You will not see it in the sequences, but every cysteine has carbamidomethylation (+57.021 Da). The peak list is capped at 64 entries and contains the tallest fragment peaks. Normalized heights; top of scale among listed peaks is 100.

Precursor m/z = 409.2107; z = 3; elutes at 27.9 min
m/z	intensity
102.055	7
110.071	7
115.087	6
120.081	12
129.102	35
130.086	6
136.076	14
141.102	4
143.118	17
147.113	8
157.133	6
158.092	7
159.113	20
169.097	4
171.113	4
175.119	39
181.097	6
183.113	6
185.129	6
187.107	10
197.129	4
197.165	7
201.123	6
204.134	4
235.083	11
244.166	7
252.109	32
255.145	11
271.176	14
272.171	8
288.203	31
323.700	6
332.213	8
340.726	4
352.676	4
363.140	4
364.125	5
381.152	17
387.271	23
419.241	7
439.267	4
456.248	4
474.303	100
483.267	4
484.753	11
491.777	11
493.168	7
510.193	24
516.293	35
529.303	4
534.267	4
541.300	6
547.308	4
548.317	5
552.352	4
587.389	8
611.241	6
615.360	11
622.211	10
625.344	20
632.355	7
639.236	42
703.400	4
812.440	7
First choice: NHEEEISVLR - very strong
Modified residues: none
Calculated monoisotopic mass: 1224.6099 Da
Precursor mass error: +0.3 ppm
Matched intensity: 57%
Bond coverage: 8 of 9
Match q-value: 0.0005
Protein's organism: Equus caballus
Neutral mass: 1224.610 Da
Order not fixed by the main ion series: N1-H2
Annotated peaks:
imm E: 102.06
imm H: 110.07
y1-NH3: 158.09
internal SV-CO: 159.11
internal SV-H2O: 169.10
y1: 175.12
internal IS-H2O: 183.11
internal SV: 187.11
internal IS: 201.12
b2-NH3: 235.08
b2: 252.11
y2-NH3: 271.18
y2: 288.20
b3-H2O: 363.14
b3-NH3: 364.13
b3: 381.15
y3: 387.27
y4: 474.30
b4-NH3: 493.17
b4: 510.19
y5: 587.39
a5: 611.24
b5-NH3: 622.21
b5: 639.24

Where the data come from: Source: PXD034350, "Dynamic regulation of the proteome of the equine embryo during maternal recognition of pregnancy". Sample source (organism): Equus caballus. Experimental condition: material: embryo (conceptus). The proteins were cleaved with trypsin. These are HCD spectra acquired on Q Exactive HF.